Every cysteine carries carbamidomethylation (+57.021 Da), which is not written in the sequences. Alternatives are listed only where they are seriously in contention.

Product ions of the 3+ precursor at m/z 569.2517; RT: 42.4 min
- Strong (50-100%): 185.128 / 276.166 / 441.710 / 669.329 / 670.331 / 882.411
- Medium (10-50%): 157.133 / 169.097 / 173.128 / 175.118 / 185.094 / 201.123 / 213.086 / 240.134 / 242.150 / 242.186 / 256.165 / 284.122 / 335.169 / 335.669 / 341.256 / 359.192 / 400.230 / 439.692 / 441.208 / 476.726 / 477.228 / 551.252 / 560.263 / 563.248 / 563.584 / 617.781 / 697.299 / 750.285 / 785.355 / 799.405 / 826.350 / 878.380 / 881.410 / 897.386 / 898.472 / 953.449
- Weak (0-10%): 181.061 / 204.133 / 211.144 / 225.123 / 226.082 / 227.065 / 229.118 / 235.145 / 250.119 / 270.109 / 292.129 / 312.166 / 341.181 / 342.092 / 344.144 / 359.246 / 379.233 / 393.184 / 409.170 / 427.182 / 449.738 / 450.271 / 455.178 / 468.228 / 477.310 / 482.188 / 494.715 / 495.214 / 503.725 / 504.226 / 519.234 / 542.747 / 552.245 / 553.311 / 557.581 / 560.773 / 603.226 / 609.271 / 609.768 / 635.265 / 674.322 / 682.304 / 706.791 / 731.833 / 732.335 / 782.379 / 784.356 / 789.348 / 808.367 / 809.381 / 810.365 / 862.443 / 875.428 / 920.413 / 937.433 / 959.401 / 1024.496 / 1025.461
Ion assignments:
- 175.12: y1
- 226.08: b2-H2O
- 227.07: b2-NH3
- 276.17: y2
- 342.09: b3-NH3
- 439.69: y7++
- 455.18: b4-NH3
- 494.72: y8-H2O++
- 495.21: y8-NH3++
- 503.73: y8++
- 504.23: y8++ isotope
- 551.25: y9-H2O++
- 560.26: y9++
- 563.25: precursor-H2O+++
- 563.58: precursor-NH3+++
- 609.27: y10-NH3++
- 609.77: y10-NH3++ isotope
- 617.78: y10++
- 635.27: y5
- 674.32: y11++
- 682.30: b6-H2O
- 706.79: b12-H2O++
- 731.83: y12++
- 732.34: y12++ isotope
- 750.29: y6
- 789.35: y13++
- 810.37: b7-H2O
- 878.38: y7
Likeliest peptide: QDDLDLQKDDEDTR
Match confidence: 99%
Theoretical neutral mass: 1704.7439 Da; Error: -6.2 ppm; Backbone bonds with an ion: 11 of 13; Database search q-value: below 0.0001; Measured neutral mass: 1704.733 Da
Likely co-fragmented peptide: LAAPDPGDPQR (2+, m/z 568.79): b2 185.13, b3 256.17, y3 400.23, y6 669.33, y7 784.36, y8 881.41

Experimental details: Biological source: Cricetulus griseus. Recorded for this sample: strain: CHO-K1 (monoclonal antibody producing); material: cells; medium: SFM-II; treatment: temperature shift to 31 °C. Proteins were cut into peptides with trypsin. Instrument: Orbitrap Eclipse; fragmentation: HCD.